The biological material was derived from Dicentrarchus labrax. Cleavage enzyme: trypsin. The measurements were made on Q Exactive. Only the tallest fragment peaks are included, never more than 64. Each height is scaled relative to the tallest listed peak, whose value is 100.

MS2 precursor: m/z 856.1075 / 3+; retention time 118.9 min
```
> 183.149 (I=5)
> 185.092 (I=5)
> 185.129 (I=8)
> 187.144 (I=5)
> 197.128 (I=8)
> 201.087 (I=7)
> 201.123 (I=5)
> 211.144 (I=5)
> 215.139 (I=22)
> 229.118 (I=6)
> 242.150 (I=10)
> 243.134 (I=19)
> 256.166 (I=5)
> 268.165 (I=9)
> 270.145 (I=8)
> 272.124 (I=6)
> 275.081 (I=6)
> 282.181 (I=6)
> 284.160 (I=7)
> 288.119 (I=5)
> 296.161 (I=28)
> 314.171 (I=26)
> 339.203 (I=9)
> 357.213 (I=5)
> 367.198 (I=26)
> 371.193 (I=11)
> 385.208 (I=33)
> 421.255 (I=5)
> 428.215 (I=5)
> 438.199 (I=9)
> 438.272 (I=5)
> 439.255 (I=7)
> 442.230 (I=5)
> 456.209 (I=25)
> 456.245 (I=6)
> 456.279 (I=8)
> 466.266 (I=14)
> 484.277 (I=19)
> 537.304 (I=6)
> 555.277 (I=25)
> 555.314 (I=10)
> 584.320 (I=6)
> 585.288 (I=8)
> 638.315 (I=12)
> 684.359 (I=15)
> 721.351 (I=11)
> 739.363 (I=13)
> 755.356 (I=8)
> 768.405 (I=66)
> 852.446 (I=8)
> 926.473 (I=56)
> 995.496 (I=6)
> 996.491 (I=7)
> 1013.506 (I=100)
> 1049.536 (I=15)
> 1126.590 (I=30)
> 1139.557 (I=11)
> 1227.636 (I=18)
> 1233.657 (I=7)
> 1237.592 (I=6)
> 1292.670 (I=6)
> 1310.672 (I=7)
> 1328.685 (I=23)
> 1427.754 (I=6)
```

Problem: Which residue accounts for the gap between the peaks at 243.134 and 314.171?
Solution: The spacing comes out at 71.037. That corresponds to alanine (A), residue mass 71.037.

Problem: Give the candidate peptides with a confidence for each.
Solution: ELAAVAEPATGEVTTLSASPSYFVR (confidence 99%)

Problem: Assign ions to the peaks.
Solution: 421.255: y3 | 584.320: y4 | 768.405: y6 | 926.473: y8 | 1013.506: y9 | 1126.590: y10 | 1227.636: y11 | 1328.685: y12 | 1427.754: y13 | 243.134: b2 | 314.171: b3 | 385.208: b4 | 484.277: b5 | 555.314: b6 | 684.359: b7 | 852.446: b9 | 1139.557: b12 | 995.496: y9-H2O | 1310.672: y12-H2O | 296.161: b3-H2O | 367.198: b4-H2O | 466.266: b5-H2O | 537.304: b6-H2O | 215.139: a2 | 357.213: a4 | 456.279: a5 | 185.092: internal-SP | 185.129: internal-LA | 201.087: internal-AE | 201.123: internal-VT | 229.118: internal-EV | 242.150: internal-AAV | 256.166: internal-LAA | 270.145: internal-PAT | 272.124: internal-SPS | 288.119: internal-TGE | 371.193: internal-AVAE | 456.209: internal-PATGE | 555.277: internal-PATGEV | 996.491: y9-H2O 13C